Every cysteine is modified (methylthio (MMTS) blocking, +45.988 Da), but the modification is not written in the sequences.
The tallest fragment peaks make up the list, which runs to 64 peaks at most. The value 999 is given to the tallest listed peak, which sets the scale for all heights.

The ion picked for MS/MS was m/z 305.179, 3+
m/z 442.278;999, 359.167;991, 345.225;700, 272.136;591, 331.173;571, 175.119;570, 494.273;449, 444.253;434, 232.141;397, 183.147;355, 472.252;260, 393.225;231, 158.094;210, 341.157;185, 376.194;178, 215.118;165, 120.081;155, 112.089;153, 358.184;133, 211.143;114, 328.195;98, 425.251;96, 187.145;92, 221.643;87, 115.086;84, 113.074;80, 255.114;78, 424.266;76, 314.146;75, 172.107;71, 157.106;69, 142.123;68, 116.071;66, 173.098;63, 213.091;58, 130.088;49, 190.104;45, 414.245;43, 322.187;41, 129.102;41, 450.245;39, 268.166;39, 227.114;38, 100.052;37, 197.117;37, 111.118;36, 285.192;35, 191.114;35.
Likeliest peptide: RDSIPLGR
Confidence: firm, 99%
Modified residues: none; Elemental formula: C38H68N14O12; Bonds covered: 6 of 7; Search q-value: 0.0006; Precursor neutral mass: 912.515 Da
Assigned peaks:
mz,ion
112.09,Imm-R-NH3
158.09,y1-NH3
175.12,y1
211.14,IP internal
221.64,y4^2+
232.14,y2
268.17,PLG internal
272.14,b2
328.20,y3-NH3
331.17,a3
341.16,b3-H2O
345.23,y3
359.17,b3
424.27,y4-H2O
425.25,y4-NH3
442.28,y4
472.25,b4

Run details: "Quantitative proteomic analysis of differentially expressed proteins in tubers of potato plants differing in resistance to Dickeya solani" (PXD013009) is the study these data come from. The sample was obtained from Solanum tuberosum. Sample details: material: tuber tissue. The digestion used trypsin. Mass spectrometer used: Q Exactive.